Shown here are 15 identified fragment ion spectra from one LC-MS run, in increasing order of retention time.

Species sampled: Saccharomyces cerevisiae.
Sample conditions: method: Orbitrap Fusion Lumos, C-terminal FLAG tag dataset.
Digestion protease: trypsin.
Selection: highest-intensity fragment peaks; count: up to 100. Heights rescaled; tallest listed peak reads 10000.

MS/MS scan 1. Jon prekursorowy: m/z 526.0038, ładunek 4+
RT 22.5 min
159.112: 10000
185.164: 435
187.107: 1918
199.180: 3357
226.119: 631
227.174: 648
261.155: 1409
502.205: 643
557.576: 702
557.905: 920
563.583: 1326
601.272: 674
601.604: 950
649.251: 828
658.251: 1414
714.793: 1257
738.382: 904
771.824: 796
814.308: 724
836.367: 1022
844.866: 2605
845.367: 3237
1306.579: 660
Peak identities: y(2) +NK 261.155; y(6) 738.382; y(11) 1306.579; y(15)++ 844.866; y(15)+++ 563.583; y(16)+++ +I 601.272; b(2) +SV 187.107; y(15)-NH3++ 836.367; a(2) 159.112; internal II-CO 199.180; internal II 227.174; internal HSYN 502.205; y(16)+++ isotope 601.604; y(15)++ isotope 845.367
Plausible peptides:
#1 SVIISGTHSDNDHSYNINK	90%
Error: -0.5 ppm | Explained intensity: 79% | Bond coverage: 6 of 18 | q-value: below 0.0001

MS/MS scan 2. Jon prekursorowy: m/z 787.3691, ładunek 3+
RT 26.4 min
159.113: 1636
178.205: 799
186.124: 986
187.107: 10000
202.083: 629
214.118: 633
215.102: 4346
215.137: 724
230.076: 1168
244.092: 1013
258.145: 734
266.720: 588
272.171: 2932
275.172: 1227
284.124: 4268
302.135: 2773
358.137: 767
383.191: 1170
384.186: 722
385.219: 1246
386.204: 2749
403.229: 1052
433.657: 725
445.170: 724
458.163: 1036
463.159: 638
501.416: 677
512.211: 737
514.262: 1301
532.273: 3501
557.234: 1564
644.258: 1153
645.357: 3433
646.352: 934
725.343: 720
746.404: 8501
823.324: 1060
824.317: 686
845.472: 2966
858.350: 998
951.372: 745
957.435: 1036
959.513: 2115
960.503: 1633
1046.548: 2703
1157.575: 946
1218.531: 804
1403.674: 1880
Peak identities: y(2) +QK 275.172; y(3) +Q 403.229; y(4) +E 532.273; y(5) +L 645.357; y(6) +T 746.404; y(7) +V 845.472; y(8) +N 959.513; y(9) +S 1046.548; y(12) +NDQ 1403.674; b(2) +DV 215.102; b(3) +S 302.135; b(9) 957.435; y(2)-NH3 258.145; y(3)-H2O 385.219; y(3)-NH3 386.204; y(4)-H2O 514.262; y(10)-NH3 1157.575; b(3)-H2O 284.124; b(4)-H2O 383.191; a(2) 187.107; internal NV-CO 186.124; internal SN 202.083; internal NV 214.118; internal TL 215.137; internal DN 230.076; internal DQ 244.092; internal NDQ 358.137; internal NDQS 445.170; internal DNNN 458.163
Plausible peptides:
#1 DVSVDNNNVNDQSNVTLEQQK	99%
Error: -1.4 ppm | Explained intensity: 77% | Bond coverage: 11 of 20 | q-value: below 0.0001

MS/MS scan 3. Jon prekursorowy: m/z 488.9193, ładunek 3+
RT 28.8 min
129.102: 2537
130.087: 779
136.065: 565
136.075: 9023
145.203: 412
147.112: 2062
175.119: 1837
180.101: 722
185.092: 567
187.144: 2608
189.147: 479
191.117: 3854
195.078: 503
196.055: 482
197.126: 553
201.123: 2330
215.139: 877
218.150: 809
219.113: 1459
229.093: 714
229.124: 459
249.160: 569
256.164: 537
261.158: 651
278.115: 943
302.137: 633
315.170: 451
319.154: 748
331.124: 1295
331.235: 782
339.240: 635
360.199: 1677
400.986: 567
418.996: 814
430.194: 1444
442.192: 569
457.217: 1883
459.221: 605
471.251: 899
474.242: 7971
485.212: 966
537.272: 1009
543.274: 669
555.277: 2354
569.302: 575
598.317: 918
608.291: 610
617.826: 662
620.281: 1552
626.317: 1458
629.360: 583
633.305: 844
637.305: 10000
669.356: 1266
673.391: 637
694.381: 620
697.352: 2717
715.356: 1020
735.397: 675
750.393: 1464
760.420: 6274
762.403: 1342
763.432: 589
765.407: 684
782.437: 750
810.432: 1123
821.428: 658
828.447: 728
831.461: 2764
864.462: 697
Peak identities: y(1) +R 175.119; y(3) +NA 360.199; y(4) +N 474.242; y(5) +Y 637.305; y(5)++ 319.154; y(6) +L 750.393; y(7) +A 821.428; b(7) 715.356; b(8) +L 828.447; y(4)-NH3 457.217; y(5)-NH3 620.281; b(4)-H2O 442.192; b(5)-H2O 555.277; b(6)-H2O 626.317; b(7)-H2O 697.352; b(8)-H2O 810.432; internal NN 229.093; internal LAA 256.164; internal YN 278.115; Imm-Y 136.075
Plausible peptides:
#1 ESDKLAALYNNAR	99%
Error: -0.5 ppm | Explained intensity: 47% | Bond coverage: 6 of 12 | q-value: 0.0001

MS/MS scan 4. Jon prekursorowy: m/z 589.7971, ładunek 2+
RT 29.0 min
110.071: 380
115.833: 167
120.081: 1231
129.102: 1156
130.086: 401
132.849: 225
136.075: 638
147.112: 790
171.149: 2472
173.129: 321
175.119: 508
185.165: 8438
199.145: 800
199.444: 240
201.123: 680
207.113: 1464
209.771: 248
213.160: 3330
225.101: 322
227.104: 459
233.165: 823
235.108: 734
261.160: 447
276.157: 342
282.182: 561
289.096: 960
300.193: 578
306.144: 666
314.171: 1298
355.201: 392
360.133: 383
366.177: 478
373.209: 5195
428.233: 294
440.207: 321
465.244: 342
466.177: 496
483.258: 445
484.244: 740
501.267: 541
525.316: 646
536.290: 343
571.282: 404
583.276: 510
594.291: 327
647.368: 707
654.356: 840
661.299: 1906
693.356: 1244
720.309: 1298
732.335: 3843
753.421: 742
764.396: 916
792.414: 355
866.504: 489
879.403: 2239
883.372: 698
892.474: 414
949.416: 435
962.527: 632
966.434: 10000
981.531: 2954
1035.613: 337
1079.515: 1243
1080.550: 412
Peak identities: y(1) +K 147.112; y(2) +E 276.157; y(3) +P 373.209; y(4) +Q 501.267; y(5) +C(+57.02) 661.299; y(6) +A 732.335; y(7) +F 879.403; y(7)++ 440.207; y(8) +S 966.434; y(9) +L 1079.515; b(2) +VL 213.160; b(3) +S 300.193; y(1)-H2O 129.102; y(1)-NH3 130.086; y(3)-H2O 355.201; y(4)-H2O 483.258; y(4)-NH3 484.244; y(8)-NH3 949.416; b(3)-H2O 282.182; a(2) 185.165; internal LS-CO 173.129; internal LS 201.123; internal SF-CO 207.113; internal PE 227.104; internal SF 235.108; internal C(+57.02)Q 289.096; internal SFA 306.144; internal AC(+57.02)Q 360.133; internal SFAC(+57.02) 466.177; Imm-F 120.081
Plausible peptides:
#1 VLSFAC(+57.02)QPEK	99%
Error: -0.4 ppm | Explained intensity: 68% | Bond coverage: 9 of 9 | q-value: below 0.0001

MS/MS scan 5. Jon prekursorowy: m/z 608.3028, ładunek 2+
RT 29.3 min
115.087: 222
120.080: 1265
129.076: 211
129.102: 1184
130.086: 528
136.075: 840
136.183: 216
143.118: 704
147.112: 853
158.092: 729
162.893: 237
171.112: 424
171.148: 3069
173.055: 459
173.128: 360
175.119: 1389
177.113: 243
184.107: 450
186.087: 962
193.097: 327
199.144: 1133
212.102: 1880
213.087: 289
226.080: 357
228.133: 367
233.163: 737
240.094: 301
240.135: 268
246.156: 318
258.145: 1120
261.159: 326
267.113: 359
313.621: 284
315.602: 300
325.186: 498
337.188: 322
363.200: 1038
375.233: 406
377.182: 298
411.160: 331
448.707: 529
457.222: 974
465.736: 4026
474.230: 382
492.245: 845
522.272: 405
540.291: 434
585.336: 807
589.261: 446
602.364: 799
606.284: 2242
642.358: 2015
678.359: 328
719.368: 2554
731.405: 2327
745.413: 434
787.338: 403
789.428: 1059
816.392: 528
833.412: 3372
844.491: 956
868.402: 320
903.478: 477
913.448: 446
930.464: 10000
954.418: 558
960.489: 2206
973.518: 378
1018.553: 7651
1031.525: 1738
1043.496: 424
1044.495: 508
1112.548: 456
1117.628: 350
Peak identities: y(1) +R 175.119; y(3) +ST 363.200; y(4) +E 492.245; y(5) +N 606.284; y(6) +L 719.368; y(7) +N 833.412; y(8) +P 930.464; y(8)++ 465.736; y(9)++ +L 522.272; b(2) +DG 173.055; y(1)-NH3 158.092; y(4)-H2O 474.230; y(5)-NH3 589.261; y(7)-NH3 816.392; y(8)-NH3 913.448; y(8)-NH3++ 457.222; a(3) 258.145; internal GL-CO 143.118; internal GL 171.112; internal PN-CO 184.107; internal PN 212.102; internal NL 228.133; internal LPN 325.186
Plausible peptides:
#1 DGLPNLNESTR	99%
Error: +1.6 ppm | Explained intensity: 46% | Bond coverage: 8 of 10 | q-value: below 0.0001

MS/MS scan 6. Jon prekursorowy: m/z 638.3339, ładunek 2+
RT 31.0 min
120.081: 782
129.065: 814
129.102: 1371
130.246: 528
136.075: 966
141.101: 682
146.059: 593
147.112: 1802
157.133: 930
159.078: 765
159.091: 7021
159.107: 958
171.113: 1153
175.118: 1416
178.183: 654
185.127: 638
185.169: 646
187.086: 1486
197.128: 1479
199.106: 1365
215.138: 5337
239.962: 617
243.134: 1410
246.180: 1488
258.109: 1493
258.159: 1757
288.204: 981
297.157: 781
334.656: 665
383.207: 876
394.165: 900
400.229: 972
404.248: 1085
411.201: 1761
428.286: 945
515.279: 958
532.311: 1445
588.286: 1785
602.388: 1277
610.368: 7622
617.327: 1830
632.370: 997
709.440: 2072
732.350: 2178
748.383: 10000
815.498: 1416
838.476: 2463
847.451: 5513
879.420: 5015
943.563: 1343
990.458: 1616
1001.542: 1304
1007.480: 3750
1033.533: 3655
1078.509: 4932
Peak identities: y(1) +K 147.112; y(2) +V 246.180; y(4) +GT 404.248; y(5) +Q 532.311; y(7) +SE 748.383; y(8) +V 847.451; y(9) +W 1033.533; b(2) +EI 243.134; y(1)-H2O 129.102; y(5)-NH3 515.279; b(3)-H2O 411.201; a(2) 215.138; Imm-W 159.091
Plausible peptides:
#1 EIWVSEQGTVK	99%
Error: +2.0 ppm | Explained intensity: 40% | Bond coverage: 7 of 10 | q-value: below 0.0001

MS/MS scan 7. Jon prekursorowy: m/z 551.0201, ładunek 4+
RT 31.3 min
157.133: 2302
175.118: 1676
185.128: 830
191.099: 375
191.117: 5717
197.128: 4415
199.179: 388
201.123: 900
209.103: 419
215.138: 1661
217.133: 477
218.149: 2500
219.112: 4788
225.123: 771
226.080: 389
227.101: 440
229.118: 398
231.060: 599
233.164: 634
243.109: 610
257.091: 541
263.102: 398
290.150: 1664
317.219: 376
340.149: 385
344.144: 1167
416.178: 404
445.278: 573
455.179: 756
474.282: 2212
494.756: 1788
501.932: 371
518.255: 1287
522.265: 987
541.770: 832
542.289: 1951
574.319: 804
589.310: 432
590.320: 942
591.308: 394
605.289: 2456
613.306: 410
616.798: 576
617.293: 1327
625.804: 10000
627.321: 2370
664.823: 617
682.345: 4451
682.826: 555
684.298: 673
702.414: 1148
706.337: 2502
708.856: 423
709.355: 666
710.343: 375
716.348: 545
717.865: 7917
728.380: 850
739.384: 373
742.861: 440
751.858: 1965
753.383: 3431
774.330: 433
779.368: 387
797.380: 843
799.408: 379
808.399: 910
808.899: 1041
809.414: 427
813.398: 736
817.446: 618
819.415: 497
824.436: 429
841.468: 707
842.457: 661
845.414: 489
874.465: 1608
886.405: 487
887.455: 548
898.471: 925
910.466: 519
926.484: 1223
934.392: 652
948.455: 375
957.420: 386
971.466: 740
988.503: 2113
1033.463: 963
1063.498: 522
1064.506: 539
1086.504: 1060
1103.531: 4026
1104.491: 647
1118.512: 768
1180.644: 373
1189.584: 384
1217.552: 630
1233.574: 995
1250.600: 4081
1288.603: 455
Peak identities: y(2) +AK 218.149; y(5) +GNE 518.255; y(6) +S 605.289; y(7) +T 706.337; y(8) +I 819.415; y(9) +E 948.455; y(10) +D 1063.498; y(12)++ +HK 664.823; y(14)++ +SS 751.858; y(15)++ +L 808.399; y(2)-NH3 201.123; y(14)-H2O++ 742.861; y(18)-NH3++ 971.466; b(2)-H2O 225.123; b(3)-H2O 340.149; b(4)-H2O 455.179; b(12)-H2O++ 682.826; a(2) 215.138; y(15)++ isotope 808.899; y(10) isotope 1064.506
Plausible peptides:
#1 EIDDLLSSHKDEITSGNEAK	99%
Error: +0.8 ppm | Explained intensity: 17% | Bond coverage: 10 of 19 | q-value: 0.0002
Likely also present: NQLRDWIR [z=2] - y(1) 175.118; b(2) 243.109; y(3) 474.282; y(4) 589.310; b(5) 627.321; b(6) 813.398; b(7) 926.484

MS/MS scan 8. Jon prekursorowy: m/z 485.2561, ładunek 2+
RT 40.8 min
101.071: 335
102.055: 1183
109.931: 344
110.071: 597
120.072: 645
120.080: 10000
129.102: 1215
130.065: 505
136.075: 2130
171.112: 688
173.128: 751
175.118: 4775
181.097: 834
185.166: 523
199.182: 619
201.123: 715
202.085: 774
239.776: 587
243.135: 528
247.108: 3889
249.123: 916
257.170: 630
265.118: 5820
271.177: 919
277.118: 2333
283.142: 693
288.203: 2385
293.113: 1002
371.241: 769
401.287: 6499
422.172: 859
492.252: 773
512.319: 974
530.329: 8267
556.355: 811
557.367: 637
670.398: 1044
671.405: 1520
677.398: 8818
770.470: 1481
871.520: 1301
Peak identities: y(1) +R 175.118; y(2) +I 288.203; y(3) +L 401.287; y(4) +E 530.329; y(5) +F 677.398; b(2) +EY 293.113; y(2)-NH3 271.177; y(4)-H2O 512.319; b(3)-H2O 422.172; a(1) 102.055; a(2) 265.118; internal EL 243.135; internal FE-CO 249.123; internal FE 277.118; Imm-F 120.080; Imm-Y 136.075
Plausible peptides:
#1 EYFELIR	99%
Error: +0.9 ppm | Explained intensity: 72% | Bond coverage: 5 of 6 | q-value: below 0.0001

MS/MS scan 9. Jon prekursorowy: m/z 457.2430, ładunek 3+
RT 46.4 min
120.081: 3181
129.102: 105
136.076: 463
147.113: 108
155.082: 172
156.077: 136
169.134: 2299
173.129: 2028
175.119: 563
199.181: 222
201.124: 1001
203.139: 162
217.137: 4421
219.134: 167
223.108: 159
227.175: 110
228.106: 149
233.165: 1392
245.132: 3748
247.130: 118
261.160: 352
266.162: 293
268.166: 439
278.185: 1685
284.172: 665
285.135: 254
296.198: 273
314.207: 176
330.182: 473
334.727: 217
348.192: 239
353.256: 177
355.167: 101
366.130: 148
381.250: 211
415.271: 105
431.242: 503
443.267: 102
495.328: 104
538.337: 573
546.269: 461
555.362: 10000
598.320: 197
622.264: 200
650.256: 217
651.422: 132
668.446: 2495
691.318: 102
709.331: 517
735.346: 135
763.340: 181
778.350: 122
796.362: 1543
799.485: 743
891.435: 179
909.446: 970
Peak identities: y(1) +K 147.113; y(2) +H 284.172; y(3) +F 431.242; y(4) +D 546.269; y(5) +Y 709.331; y(5)++ 355.167; y(6) +S 796.362; y(7) +L 909.446; b(2) +FL 261.160; b(3) +S 348.192; y(1)-H2O 129.102; y(2)-H2O 266.162; y(5)-H2O 691.318; y(6)-H2O 778.350; y(7)-H2O 891.435; b(3)-H2O 330.182; b(4)-H2O 443.267; a(2) 233.165; internal LSL-H2O 296.198; internal LSL 314.207; internal SYD 366.130; Imm-F 120.081; Imm-Y 136.076
Plausible peptides:
#1 FLSLLSYDFHK	99%
Error: -0.4 ppm | Explained intensity: 27% | Bond coverage: 9 of 10 | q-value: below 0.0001

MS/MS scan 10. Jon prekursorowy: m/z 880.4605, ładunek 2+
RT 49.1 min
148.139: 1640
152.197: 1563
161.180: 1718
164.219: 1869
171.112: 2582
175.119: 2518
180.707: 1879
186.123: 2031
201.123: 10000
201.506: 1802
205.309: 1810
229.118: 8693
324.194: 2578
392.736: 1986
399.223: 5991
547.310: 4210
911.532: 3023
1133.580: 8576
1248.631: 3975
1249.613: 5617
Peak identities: y(5) 547.310; y(11) 1133.580; y(12) +D 1248.631; b(2) +EV 229.118; b(4) +IG 399.223; b(3)-H2O 324.194; a(2) 201.123; internal IG 171.112
Plausible peptides:
#1 EVIGIDPSSAMLSIAEK	90%
Error: -0.5 ppm | Explained intensity: 63% | Bond coverage: 5 of 16 | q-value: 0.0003

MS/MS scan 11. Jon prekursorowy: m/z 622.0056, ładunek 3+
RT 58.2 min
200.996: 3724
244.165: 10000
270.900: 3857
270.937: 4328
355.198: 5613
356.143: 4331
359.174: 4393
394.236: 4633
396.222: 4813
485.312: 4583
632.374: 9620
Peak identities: y(2) +PK 244.165; y(4) +IQ 485.312; y(5) +F 632.374; b(3) +MLN 359.174; y(3)-NH3 355.198
Plausible peptides:
#1 MLNLLNYQELFIQPK	90%
Error: -0.8 ppm | Explained intensity: 57% | Bond coverage: 4 of 14 | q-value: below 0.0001

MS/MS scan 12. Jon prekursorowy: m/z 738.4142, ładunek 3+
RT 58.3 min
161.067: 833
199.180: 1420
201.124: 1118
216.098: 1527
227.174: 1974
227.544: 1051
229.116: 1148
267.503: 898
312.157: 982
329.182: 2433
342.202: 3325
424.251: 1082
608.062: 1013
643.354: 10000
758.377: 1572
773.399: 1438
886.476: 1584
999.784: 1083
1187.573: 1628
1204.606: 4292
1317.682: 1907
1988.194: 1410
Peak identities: y(6) 643.354; y(7) +D 758.377; y(8) +K 886.476; y(11) +GNF 1204.606; y(12) +L 1317.682; y(14)++ +DL 773.399; b(2) +IS 201.124; b(3) +Q 329.182; y(11)-NH3 1187.573; b(3)-NH3 312.157; b(4)-H2O 424.251; internal LL-CO 199.180; internal SQ 216.098; internal LL 227.174; internal ID 229.116; internal LID 342.202
Plausible peptides:
#1 ISQLLIDLLGNFKDPNSGIR	90%
Error: -0.4 ppm | Explained intensity: 86% | Bond coverage: 8 of 19 | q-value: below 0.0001

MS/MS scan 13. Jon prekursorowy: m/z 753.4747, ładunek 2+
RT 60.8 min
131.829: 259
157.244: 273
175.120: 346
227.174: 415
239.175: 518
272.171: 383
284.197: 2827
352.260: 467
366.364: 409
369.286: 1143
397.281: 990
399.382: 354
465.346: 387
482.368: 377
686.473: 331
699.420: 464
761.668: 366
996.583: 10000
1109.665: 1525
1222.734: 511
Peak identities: y(1) +R 175.120; y(2) +P 272.171; y(6) 699.420; y(9) +PSL 996.583; y(10) +L 1109.665; b(3) +LGI 284.197; b(4) +L 397.281; a(4) 369.286; internal IL 227.174
Plausible peptides:
#1 LGILLPSLLNSLPR	90%
Error: +0.5 ppm | Explained intensity: 81% | Bond coverage: 6 of 13 | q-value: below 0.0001

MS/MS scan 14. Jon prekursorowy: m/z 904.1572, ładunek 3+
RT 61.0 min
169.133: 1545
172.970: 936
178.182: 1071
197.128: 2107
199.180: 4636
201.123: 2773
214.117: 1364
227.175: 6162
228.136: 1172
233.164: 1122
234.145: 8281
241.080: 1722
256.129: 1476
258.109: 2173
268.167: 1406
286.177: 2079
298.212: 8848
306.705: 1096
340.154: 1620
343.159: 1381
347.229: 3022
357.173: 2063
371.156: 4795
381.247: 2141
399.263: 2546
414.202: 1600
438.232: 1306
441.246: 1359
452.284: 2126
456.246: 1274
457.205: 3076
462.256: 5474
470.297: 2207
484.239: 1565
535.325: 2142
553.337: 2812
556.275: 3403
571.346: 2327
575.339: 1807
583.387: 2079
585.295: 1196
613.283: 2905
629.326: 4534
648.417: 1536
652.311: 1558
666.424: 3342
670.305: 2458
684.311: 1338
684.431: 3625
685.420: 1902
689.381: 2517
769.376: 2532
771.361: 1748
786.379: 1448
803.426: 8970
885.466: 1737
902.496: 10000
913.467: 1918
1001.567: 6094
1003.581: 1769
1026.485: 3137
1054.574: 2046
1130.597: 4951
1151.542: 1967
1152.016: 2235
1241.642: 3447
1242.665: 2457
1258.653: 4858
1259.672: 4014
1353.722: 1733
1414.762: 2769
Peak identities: y(2) +SK 234.145; y(3) +I 347.229; y(4) +D 462.256; y(5) +L 575.339; y(6) +N 689.381; y(7) +N 803.426; y(8) +V 902.496; y(9) +V 1001.567; y(10) +E 1130.597; y(11) +Q 1258.653; y(13) +GV 1414.762; y(24)++ 1242.665; b(2) +LL 227.175; b(3) +A 298.212; b(6) +LTA 583.387; b(7) +T 684.431; b(11) 1054.574; b(14) +LEG 1353.722; y(8)-NH3 885.466; y(11)-NH3 1241.642; b(7)-H2O 666.424; a(2) 199.180; internal IS 201.123; internal VN 214.117; internal VQ 228.136; internal PAS 256.129; internal QE 258.109; internal ALT-H2O 268.167; internal ALT 286.177; internal NLD 343.159; internal PASD 371.156; internal LALT 399.263; internal EGVQ 414.202; internal VNNL 441.246; internal VQEV 456.246; internal NNLD 457.205; internal PASDL 484.239; internal PASDLE 613.283
Plausible peptides:
#1 LLALTATPASDLEGVQEVVNNLDISK	98%
Error: +2.3 ppm | Explained intensity: 66% | Bond coverage: 17 of 25 | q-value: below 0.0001

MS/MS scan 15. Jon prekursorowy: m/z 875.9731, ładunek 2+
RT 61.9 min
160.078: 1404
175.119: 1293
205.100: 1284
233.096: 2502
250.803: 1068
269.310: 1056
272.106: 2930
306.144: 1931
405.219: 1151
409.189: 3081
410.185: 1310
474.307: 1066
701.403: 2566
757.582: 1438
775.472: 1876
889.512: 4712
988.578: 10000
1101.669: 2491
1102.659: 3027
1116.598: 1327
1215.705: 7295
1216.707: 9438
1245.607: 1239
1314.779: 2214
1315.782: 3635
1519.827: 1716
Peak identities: y(1) +R 175.119; y(4) +SVL 474.307; y(7) +STL 775.472; y(8) +N 889.512; y(9) +V 988.578; y(10) +I 1101.669; y(11) +N 1215.705; y(12) +V 1314.779; b(2) +MT 233.096; b(3)-H2O 272.106; a(2) 205.100; internal TGF 306.144; y(11) isotope 1216.707
Plausible peptides:
#1 MTGFVNIVNSTLSVLR	90%
Error: -7.5 ppm | Explained intensity: 67% | Bond coverage: 9 of 15 | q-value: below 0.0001